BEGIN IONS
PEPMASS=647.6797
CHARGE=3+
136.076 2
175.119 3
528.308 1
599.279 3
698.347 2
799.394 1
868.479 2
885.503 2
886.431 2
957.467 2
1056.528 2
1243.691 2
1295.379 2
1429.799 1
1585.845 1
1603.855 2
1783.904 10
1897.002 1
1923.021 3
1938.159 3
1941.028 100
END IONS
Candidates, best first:
#1 [TMT6plex]-QIREEVASTVSSSYR (confidence 0.99)
Precursor mass error: +0.3 ppm
Explained intensity: 88%
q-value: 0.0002
Observed mass: 1940.017 Da
Residues whose order the peaks leave open: Q1-E5
What each peak is: 175.12 is y1 +R; 599.28 is y5; 698.35 is y6 +V; 799.39 is y7 +T; 886.43 is y8 +S; 957.47 is y9 +A; 1056.53 is y10 +V; 885.50 is b5; 528.31 is b7++ +VA; 1243.69 is b9 +ST; 1429.80 is b11 +VS; 1603.86 is b13 +SS; 868.48 is b5-NH3; 1585.85 is b13-H2O; 1941.03 is p; 136.08 is imm. Y

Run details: Sample organism: Mus musculus. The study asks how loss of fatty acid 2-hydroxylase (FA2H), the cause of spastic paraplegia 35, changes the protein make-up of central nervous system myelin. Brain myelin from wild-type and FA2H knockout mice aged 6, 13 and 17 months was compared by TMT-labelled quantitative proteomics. Sample details: material: brain myelin; mixed conditions: wild type and FA2H knockout at 6, 13 and 17 months. The sample was digested using trypsin. The data come from LTQ Orbitrap Velos. Processing: isotope clusters collapsed and converted to charge 1; other peaks left as measured.